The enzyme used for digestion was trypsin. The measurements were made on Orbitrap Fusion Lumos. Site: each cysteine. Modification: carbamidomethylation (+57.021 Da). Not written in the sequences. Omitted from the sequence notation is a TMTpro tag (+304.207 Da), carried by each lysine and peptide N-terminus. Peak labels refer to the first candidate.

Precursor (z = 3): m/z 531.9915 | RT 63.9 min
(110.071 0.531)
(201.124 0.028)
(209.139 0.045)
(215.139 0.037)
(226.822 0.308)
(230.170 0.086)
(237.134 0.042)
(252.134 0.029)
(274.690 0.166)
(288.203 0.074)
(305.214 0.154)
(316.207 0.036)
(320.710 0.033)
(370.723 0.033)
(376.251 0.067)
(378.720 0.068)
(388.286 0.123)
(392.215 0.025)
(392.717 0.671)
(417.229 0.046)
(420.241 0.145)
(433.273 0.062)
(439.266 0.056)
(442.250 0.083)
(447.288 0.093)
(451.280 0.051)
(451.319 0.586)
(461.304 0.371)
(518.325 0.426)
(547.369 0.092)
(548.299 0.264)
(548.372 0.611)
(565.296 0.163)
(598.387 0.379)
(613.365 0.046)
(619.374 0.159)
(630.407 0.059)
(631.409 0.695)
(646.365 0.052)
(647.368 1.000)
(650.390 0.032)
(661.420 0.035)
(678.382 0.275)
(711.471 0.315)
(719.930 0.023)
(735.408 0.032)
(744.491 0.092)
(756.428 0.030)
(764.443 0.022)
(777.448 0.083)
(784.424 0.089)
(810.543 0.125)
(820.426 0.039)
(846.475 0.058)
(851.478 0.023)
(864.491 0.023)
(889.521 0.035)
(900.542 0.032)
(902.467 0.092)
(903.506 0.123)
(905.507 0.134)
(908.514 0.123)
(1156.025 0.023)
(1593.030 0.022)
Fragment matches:
immonium H 110.071
int VH-CO 209.139
int VH 237.134
intact tag 305.214
b5++ 392.717
b1 420.241
b6++ 442.250
y1 451.319
b3 548.299
y2 598.387
a4 619.374
b4 647.368
y3 711.471
a5 756.428
b5 784.424
y4 810.543
Rank 1: N(deam)GAVHVIFK
Assignment confidence: confident
Chemical formula: C62[13C]14H122N14[15N]4O18 | Theoretical neutral mass: 1592.9536 Da | Backbone bonds with an ion: 7 of 8 | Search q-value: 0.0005 | From protein: histidine kinase (B9G79_15510, A0A1Z3NBM1) | Residues: 328-336 | Protein's organism: Bdellovibrio bacteriovorus